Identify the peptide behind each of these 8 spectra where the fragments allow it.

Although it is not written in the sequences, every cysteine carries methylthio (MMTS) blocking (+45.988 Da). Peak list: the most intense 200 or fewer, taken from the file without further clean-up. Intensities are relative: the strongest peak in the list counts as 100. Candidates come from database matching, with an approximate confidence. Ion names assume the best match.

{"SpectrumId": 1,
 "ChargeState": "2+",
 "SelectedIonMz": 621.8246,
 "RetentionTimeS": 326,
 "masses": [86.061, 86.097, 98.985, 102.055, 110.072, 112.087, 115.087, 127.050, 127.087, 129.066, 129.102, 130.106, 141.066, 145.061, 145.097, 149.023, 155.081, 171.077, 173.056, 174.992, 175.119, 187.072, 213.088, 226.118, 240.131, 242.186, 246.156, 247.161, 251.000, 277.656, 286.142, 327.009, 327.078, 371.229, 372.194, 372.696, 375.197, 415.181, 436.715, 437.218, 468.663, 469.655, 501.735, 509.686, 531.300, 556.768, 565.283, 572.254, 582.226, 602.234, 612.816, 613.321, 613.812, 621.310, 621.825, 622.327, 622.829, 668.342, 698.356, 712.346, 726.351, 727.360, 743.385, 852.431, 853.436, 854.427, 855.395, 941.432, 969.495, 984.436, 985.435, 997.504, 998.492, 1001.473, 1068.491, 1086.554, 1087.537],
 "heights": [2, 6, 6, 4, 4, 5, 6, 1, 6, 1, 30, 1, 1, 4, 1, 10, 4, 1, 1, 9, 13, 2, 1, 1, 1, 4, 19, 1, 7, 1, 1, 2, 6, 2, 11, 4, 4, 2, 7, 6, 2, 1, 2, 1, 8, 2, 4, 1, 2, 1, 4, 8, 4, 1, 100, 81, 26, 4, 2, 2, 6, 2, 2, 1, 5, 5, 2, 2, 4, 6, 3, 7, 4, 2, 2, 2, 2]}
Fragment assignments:
parent++	621.825
parent++ M+1	622.327
parent++ M+2	622.829
y(2)	246.156
y(1)	175.119
y(6)++	372.194
y(4)	531.300
b(8)	997.504
y(7)++	436.715
y(6)-NH3	726.351
y(8)-NH3	984.436
immonium L/I	86.097
y(7)++ M+1	437.218
immonium R-NH3	112.087
y(9)++	565.283
y(6)++ M+1	372.696
y(3)	375.197
b(2)	242.186
parent-H2O++	612.816
immonium E	102.055
a(8)	969.495
y(8)-NH3 M+1	985.435
y(6)	743.385
b(3)	371.229
y(6)-NH3 M+1	727.360
y(7)-NH3	855.395
y(9)-NH3++	556.768
b(6)	712.346
y(8)	1001.473
y(2) M+1	247.161
int(PD)	213.088
Proposed sequence: LKEEPDREAR (very high, 99%)
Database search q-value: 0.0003

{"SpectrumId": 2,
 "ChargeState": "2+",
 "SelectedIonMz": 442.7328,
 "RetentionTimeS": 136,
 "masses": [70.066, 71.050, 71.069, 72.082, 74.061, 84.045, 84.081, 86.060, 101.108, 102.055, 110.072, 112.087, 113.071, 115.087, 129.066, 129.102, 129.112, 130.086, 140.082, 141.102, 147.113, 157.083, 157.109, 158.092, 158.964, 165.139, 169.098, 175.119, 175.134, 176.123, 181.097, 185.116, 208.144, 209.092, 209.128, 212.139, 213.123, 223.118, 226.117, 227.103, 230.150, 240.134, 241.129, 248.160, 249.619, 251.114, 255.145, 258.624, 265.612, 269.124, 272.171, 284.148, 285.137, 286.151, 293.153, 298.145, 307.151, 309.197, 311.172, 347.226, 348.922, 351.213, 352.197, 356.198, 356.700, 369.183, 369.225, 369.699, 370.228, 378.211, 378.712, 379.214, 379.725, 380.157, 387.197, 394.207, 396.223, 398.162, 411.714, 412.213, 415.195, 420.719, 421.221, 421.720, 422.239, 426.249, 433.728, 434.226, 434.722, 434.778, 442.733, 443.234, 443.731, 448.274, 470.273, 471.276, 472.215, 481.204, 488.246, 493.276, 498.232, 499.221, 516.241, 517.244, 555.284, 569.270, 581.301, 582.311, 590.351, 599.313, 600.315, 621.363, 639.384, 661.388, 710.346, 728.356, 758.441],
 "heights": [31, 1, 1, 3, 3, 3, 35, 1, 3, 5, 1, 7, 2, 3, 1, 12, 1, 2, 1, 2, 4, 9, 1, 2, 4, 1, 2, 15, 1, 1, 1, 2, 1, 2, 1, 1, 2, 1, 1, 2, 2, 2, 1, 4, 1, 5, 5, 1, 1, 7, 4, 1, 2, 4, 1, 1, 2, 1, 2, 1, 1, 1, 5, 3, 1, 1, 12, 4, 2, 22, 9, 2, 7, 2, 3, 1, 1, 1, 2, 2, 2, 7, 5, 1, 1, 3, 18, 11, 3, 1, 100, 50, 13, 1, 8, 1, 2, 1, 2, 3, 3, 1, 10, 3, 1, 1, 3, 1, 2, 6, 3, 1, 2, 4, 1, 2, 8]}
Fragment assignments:
parent++	442.733
parent++ M+1	443.234
immonium P	70.066
y(6)++	378.211
parent-H2O++	433.728
y(1)	175.119
y(3)	369.225
parent-H2O++ M+1	434.226
b(4)	516.241
y(6)++ M+1	378.712
y(4)	470.273
immonium R-NH3	112.087
b(2)-NH3	269.124
y(5)	599.313
y(3)-NH3	352.197
a(1)	102.055
y(2)-NH3	255.145
b(2)	286.151
y(6)-NH3++	369.699
y(2)	272.171
immonium E-H2O	84.045
b(4)-H2O	498.232
a(3)	387.197
b(4) M+1	517.244
y(5)-H2O	581.301
y(5) M+1	600.315
immonium T	74.061
a(4)	488.246
b(3)	415.195
y(1)-NH3	158.092
b(5)++	307.151
y(3) M+1	370.228
y(6)++ M+2	379.214
immonium P M+1	71.069
b(5)-H2O++	298.145
b(4)++	258.624
y(4) M+1	471.276
b(6)	710.346
y(1)-H2O	157.109
b(4)-H2O++	249.619
immonium R	129.112
b(3)-NH3	398.162
y(3)-H2O	351.213
y(1) M+1	176.123
Proposed sequence: ERETPPR (very high, 99%)
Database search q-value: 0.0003

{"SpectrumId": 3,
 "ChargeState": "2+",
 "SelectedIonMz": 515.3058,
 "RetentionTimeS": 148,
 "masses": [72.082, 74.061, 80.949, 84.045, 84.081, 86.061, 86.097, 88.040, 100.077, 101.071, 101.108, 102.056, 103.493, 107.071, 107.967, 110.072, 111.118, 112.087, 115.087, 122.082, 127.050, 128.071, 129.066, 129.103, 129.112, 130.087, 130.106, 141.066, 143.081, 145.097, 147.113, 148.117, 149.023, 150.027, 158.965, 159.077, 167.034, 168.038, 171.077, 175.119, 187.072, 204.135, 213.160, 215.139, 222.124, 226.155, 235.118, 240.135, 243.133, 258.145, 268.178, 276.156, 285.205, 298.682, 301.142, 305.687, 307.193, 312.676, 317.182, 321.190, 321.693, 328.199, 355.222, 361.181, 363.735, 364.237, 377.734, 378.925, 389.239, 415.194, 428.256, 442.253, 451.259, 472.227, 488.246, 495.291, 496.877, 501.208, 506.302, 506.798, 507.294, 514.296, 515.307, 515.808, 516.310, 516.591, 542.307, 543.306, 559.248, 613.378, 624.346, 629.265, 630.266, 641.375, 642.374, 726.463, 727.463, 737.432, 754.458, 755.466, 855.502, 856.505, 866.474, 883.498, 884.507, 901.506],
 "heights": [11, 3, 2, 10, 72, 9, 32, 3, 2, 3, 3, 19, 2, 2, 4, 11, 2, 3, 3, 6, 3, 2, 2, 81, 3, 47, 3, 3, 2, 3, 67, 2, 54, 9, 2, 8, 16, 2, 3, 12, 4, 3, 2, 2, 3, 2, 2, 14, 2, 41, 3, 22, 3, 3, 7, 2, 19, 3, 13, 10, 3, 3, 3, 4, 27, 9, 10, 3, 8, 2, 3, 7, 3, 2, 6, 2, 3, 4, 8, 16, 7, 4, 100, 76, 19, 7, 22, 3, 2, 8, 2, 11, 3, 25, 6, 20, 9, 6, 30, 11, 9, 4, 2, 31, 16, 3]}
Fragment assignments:
parent++	515.307
y(1)-H2O	129.103
parent++ M+1	515.808
immonium K-NH3	84.081
y(1)	147.113
y(1)-NH3	130.087
y(2)-H2O	258.145
immonium L/I	86.097
b(7)	883.498
b(6)	754.458
b(5)	641.375
b(4)	542.307
y(2)	276.156
a(6)	726.463
immonium E	102.056
parent++ M+2	516.310
b(7) M+1	884.507
parent-NH3++	506.798
b(6) M+1	755.466
immonium V	72.082
b(5)++	321.190
b(6)++	377.734
immonium E-H2O	84.045
a(6) M+1	727.463
a(7)	855.502
y(3)	389.239
a(5)	613.378
parent-H2O++	506.302
b(7)++	442.253
b(6)-NH3	737.432
b(5) M+1	642.374
a(7) M+1	856.505
immonium R	129.112
a(1)	101.108
immonium R-NH3	112.087
y(7)	901.506
y(1)-H2O M+1	130.106
y(7)++	451.259
b(2)	285.205
immonium Q	101.071
b(5)-NH3++	312.676
b(5)++ M+1	321.693
b(4) M+1	543.306
b(2)-NH3	268.178
y(1) M+1	148.117
b(5)-NH3	624.346
b(7)-NH3	866.474
int(LE)	243.133
int(LE-CO)	215.139
int(VL)	213.160
Proposed sequence: KRQEVLEK (very high, 99%)
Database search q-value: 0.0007

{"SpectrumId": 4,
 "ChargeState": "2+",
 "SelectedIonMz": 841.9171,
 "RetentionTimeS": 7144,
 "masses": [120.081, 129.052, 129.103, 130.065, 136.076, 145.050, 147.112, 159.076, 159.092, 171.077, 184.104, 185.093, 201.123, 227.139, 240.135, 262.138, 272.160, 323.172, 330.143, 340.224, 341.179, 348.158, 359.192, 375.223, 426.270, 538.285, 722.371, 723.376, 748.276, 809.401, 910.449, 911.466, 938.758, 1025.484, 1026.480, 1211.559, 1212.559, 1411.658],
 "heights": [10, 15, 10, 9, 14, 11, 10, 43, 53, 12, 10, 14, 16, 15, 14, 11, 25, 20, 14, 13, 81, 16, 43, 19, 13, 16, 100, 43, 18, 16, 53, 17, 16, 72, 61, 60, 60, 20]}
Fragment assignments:
y(6)	722.371
b(4)-H2O	341.179
y(9)	1025.484
y(9) M+1	1026.480
y(10)	1211.559
y(10) M+1	1212.559
immonium W	159.092
y(8)	910.449
b(4)	359.192
y(6) M+1	723.376
b(2)	159.076
b(3)	272.160
y(12)	1411.658
y(3)	375.223
y(7)	809.401
int(LS)	201.123
y(4)	538.285
immonium Y	136.076
int(SP)	185.093
y(2)	262.138
y(1)-H2O	129.103
y(1)	147.112
Proposed sequence: TGLSLWDTSPSYIDK (very high, 99%)
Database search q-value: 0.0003

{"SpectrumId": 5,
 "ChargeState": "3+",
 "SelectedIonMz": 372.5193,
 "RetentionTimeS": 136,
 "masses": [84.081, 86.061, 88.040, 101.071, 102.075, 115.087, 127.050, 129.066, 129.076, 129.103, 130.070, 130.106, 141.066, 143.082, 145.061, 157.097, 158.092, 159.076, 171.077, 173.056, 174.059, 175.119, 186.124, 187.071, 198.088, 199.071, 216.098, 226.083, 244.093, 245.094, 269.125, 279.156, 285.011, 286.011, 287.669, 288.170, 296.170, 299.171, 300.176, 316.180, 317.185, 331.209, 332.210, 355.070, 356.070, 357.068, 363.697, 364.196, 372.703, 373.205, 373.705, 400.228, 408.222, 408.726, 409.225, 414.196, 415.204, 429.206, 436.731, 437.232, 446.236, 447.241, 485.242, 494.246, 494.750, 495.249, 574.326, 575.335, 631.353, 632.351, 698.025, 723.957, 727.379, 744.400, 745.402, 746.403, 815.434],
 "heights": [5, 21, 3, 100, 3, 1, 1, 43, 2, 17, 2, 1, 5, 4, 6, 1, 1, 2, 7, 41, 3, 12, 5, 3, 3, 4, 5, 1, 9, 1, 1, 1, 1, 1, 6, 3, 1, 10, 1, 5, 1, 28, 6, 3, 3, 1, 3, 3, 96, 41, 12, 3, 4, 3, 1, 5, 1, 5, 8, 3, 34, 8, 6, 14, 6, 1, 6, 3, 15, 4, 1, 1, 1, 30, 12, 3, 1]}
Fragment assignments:
a(2)	101.071
b(2)	129.066
int(DG)	173.056
y(4)	446.236
y(3)	331.209
int(GV-CO)	129.103
y(6)	631.353
y(10)++	494.246
y(1)	175.119
b(3)	244.093
y(9)++	436.731
y(4) M+1	447.241
y(5)	574.326
y(3) M+1	332.210
y(5)++	287.669
int(GS)	145.061
y(10)-H2O++	485.242
y(10)++ M+1	494.750
int(GK)	186.124
a(3)	216.098
immonium K-NH3	84.081
y(4)-NH3	429.206
y(6)++	316.180
y(8)++	408.222
y(6) M+1	632.351
immonium D	88.040
y(9)++ M+1	437.232
y(5)++ M+1	288.170
a(2) M+1	102.075
int(DG) M+1	174.059
int(AD)	187.071
y(5) M+1	575.335
y(8)++ M+1	408.726
b(2) M+1	130.070
int(AD-CO)	159.076
y(5)-NH3++	279.156
y(10)++ M+2	495.249
y(1)-NH3	158.092
b(3)-H2O	226.083
int(GS-H2O)	127.050
int(GV)	157.097
y(8)	815.434
y(8)++ M+2	409.225
b(3) M+1	245.094
int(GV-CO) M+1	130.106
Proposed sequence: GADGSPGKDGVR (very high, 99%)
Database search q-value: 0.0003

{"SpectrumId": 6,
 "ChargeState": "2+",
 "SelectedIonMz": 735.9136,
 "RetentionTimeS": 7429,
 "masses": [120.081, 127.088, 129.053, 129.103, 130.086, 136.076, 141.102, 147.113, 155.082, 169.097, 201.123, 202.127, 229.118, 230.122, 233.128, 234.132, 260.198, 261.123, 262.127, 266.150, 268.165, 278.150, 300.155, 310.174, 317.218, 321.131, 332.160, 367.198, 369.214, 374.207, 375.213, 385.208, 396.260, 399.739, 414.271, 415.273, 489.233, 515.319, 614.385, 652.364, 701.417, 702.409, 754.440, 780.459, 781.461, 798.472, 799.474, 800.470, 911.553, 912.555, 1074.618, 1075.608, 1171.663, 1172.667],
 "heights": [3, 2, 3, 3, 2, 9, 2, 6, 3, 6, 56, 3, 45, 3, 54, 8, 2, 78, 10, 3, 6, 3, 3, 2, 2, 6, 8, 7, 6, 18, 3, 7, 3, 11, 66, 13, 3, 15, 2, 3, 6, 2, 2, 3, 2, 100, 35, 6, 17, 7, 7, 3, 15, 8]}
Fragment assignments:
y(8)	798.472
int(PY)	261.123
y(4)	414.271
a(2)	201.123
int(PY-CO)	233.128
b(2)	229.118
y(8) M+1	799.474
int(PYL)	374.207
y(9)	911.553
y(11)	1171.663
y(5)	515.319
y(4) M+1	415.273
y(8)++	399.739
int(PY) M+1	262.127
immonium Y	136.076
int(PY-CO) M+1	234.132
int(APY)	332.160
y(11) M+1	1172.667
y(10)	1074.618
int(PSVT)	385.208
y(9) M+1	912.555
y(7)	701.417
y(1)	147.113
int(PGL)	268.165
y(8) M+2	800.470
int(AP)	169.097
int(TPGL)	369.214
y(8)-H2O	780.459
y(4)-H2O	396.260
int(PYL) M+1	375.213
b(3)	300.155
int(PG)	155.082
a(2) M+1	202.127
b(2) M+1	230.122
y(1)-H2O	129.103
y(6)	614.385
int(AP-CO)	141.102
y(2)	260.198
y(1)-NH3	130.086
y(8)-H2O M+1	781.461
y(3)	317.218
int(PG-CO)	127.088
Proposed sequence: DLAPYLPSVTPGLK (very high, 99%)
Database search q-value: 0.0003

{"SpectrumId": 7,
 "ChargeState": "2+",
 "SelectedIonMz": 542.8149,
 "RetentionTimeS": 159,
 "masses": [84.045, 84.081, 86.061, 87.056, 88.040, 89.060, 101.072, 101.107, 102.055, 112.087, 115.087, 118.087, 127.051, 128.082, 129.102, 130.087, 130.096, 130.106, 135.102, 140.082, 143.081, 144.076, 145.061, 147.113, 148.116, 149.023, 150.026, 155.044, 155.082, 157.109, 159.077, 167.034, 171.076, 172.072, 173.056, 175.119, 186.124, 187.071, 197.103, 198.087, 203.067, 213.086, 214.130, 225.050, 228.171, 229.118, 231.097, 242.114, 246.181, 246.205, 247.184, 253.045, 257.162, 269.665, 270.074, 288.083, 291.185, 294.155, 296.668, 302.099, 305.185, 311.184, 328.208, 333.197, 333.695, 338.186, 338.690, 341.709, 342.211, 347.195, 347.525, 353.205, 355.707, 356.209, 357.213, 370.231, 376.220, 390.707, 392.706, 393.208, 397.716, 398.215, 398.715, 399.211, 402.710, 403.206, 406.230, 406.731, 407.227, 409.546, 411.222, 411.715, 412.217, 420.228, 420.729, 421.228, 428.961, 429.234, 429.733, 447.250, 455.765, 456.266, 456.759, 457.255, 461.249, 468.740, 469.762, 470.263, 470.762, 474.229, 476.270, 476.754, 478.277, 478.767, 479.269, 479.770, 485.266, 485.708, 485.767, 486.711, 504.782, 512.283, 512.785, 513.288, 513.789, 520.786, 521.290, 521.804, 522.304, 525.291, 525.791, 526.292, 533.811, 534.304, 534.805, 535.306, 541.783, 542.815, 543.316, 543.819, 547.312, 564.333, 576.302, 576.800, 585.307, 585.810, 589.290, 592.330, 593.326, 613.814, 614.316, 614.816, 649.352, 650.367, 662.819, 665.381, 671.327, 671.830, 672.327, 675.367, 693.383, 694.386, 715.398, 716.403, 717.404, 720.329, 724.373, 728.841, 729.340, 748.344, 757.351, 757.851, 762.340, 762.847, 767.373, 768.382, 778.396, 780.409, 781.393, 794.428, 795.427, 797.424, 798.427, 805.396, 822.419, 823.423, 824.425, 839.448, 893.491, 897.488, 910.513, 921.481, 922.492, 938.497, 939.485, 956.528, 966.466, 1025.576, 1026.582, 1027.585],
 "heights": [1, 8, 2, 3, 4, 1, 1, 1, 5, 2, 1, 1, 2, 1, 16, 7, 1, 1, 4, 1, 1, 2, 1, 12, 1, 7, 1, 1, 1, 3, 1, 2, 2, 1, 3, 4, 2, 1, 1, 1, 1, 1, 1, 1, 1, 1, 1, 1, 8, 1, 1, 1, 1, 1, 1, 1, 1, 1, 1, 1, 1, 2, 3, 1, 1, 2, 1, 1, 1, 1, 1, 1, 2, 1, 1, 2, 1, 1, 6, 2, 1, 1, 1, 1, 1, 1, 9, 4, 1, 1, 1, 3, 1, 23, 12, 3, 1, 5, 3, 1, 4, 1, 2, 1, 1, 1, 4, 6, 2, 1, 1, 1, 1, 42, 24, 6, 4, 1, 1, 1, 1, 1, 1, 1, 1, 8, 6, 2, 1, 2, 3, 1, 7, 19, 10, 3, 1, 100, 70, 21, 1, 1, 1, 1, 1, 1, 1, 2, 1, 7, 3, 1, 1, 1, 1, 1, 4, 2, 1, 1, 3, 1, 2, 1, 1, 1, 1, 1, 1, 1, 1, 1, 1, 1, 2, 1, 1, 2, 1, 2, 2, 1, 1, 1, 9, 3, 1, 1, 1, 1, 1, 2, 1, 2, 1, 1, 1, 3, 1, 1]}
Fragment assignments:
parent++	542.815
parent++ M+1	543.316
b(8)++	420.228
parent++ M+2	543.819
parent-NH3++	534.304
y(1)-H2O	129.102
b(8)++ M+1	420.729
y(1)	147.113
parent-NH3++ M+1	534.805
b(8)-NH3	822.419
y(2)	246.181
immonium K-NH3	84.081
y(1)-NH3	130.087
parent-H2O++	533.811
immonium E	102.055
b(9)++	469.762
b(8)++ M+2	421.228
b(8)-NH3 M+1	823.423
parent-NH3++ M+2	535.306
b(8)-NH3++	411.715
b(7)-NH3	693.383
b(3)	370.231
immonium R-NH3	112.087
b(7)++	355.707
b(6)-NH3	592.330
y(7)	715.398
int(GRP)	311.184
immonium E-H2O	84.045
b(3)-NH3	353.205
b(8)-NH3++ M+1	412.217
y(1) M+1	148.116
y(2)-H2O	228.171
b(8)	839.448
b(8)-H2O++	411.222
b(2)-NH3	197.103
y(4)	476.270
y(9)-H2O	910.513
y(2) M+1	247.184
y(3)-H2O	357.213
b(8)-NH3 M+2	824.425
b(7)-NH3 M+1	694.386
b(2)	214.130
b(9)-NH3++	461.249
y(7) M+1	716.403
b(5)++	269.665
b(7)-NH3++	347.195
y(5)	547.312
b(7)++ M+1	356.209
y(1)-H2O M+1	130.106
b(6)-NH3++	296.668
immonium K	101.107
y(7) M+2	717.404
b(6)++	305.185
Proposed sequence: RGRPAATEVK (very high, 98%)
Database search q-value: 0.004

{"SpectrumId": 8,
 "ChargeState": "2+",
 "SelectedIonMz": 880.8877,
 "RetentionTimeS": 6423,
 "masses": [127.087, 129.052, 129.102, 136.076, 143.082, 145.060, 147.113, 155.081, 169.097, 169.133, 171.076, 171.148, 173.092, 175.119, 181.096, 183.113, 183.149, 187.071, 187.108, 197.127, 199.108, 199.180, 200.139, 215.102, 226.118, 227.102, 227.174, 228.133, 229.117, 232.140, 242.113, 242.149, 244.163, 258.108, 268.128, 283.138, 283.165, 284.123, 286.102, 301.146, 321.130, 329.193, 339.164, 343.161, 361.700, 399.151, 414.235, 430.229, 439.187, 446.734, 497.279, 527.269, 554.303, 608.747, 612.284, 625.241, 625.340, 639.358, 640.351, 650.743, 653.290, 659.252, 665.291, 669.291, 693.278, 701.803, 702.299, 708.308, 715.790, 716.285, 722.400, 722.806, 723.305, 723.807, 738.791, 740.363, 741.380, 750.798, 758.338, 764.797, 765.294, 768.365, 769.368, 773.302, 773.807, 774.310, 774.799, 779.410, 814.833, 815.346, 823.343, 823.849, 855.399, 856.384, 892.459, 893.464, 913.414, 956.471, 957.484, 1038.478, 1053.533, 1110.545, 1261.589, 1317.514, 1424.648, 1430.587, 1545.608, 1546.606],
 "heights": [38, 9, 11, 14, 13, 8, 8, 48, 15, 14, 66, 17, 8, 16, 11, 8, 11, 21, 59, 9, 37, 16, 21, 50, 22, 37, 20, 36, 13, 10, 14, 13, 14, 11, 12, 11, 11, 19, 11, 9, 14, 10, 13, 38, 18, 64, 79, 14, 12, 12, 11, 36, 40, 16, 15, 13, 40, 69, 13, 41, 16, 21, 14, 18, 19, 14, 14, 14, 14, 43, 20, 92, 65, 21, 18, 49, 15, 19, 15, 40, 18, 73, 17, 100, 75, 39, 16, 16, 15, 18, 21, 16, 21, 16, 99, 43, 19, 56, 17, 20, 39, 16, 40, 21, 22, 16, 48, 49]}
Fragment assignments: nothing assigned
Proposed sequence: not identified

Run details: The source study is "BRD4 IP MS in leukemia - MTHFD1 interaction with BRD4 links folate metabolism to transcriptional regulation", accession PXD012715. This sample is of Homo sapiens origin. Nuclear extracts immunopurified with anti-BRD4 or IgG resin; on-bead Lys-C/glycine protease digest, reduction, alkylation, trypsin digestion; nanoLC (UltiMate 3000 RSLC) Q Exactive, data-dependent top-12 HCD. The sample: material: nuclear extract of leukemia cells; treatment: IgG control pull-down; extract: BRD4 immunopurification, on-bead digest. Proteolysis was carried out with trypsin. Instrument used: Q Exactive. Fragmentation used: HCD.